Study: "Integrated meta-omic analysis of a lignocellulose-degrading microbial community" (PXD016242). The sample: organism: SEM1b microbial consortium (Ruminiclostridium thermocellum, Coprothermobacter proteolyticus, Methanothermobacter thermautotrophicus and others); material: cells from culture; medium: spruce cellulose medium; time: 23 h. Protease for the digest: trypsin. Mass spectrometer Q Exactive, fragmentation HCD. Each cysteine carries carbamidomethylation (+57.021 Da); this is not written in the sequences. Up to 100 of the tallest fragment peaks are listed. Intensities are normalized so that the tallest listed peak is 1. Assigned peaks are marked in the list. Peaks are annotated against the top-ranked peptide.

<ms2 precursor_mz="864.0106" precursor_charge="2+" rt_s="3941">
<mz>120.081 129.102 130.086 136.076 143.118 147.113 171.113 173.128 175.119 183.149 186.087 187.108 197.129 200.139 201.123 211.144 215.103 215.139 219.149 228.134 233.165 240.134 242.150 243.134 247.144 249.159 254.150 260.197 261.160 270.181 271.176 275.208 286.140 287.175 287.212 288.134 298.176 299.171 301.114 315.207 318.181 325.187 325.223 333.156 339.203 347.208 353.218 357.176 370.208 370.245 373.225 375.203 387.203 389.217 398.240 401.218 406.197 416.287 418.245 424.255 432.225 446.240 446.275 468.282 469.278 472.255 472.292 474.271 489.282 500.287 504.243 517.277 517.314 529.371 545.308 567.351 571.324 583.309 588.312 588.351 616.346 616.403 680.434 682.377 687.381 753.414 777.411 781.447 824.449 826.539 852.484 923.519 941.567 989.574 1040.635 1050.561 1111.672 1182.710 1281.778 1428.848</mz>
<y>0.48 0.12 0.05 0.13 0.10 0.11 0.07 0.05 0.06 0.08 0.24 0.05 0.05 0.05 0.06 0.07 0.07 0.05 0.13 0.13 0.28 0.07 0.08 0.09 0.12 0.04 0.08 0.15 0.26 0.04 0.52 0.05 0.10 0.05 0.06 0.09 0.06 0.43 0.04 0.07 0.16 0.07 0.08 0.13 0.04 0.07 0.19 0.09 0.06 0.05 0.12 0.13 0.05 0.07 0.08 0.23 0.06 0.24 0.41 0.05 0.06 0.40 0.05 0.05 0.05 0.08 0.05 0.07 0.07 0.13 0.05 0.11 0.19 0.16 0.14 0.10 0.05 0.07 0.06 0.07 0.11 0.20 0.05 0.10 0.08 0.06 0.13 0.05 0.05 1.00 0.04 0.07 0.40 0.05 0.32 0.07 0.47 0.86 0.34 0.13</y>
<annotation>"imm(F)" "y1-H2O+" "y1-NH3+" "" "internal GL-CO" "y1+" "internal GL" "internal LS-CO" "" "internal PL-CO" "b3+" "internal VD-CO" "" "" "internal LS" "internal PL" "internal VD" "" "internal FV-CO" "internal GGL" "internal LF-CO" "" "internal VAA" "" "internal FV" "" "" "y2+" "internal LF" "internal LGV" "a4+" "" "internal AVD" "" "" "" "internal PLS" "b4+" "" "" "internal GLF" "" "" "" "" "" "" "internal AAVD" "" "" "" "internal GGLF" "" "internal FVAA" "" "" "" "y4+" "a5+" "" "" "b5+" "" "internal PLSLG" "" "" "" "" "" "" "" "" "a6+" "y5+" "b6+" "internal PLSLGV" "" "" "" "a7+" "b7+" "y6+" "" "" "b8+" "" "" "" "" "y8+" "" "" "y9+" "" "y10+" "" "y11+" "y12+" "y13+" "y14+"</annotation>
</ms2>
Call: AGGLFVAAVDPLSLGVLK [confident, 99%]
Mods: none; Chemical formula: C81H135N19O22; Precursor error: +2.2 ppm; Intensity explained: 72%; Cleavages seen: 13 of 17; Precursor neutral mass: 1726.007 Da; Order taken from the database: A1-G3, P11-L12, G15-V16